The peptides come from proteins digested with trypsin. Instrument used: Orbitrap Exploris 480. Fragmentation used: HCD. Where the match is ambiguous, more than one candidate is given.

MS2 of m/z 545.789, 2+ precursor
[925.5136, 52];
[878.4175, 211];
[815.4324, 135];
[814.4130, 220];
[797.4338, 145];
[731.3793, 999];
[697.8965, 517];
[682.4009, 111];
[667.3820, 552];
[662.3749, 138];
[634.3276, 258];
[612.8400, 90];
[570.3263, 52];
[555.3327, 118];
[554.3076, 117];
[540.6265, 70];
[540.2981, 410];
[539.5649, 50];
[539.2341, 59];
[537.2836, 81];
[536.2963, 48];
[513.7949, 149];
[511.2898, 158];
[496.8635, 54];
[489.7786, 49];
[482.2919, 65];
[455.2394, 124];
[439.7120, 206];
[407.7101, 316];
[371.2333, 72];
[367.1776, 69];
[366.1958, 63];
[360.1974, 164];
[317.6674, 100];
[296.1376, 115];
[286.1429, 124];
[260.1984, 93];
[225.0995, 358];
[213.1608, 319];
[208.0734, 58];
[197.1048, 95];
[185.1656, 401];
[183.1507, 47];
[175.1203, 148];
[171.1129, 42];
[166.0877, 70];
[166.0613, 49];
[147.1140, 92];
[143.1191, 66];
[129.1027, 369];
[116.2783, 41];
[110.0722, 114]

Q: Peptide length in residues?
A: Length: 10 residues.

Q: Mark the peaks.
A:
129.10  y1-H2O
147.11  y1
185.17  a2
213.16  b2
317.67  y6^2+
360.20  b3
366.20  y7^2+
407.71  y8-CH4SO^2+
439.71  y8^2+
536.30  b5-H2O
554.31  b5
570.33  y6-CH4SO
634.33  y6
667.38  y7-CH4SO
731.38  y7
814.41  y8-CH4SO
878.42  y8

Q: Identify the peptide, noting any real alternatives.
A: LVM(ox)PPM(ox)ATAK, near certain

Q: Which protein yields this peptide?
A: NADH oxidase (DEACI_1308, A0A8S0W3M4), residues 19 to 28.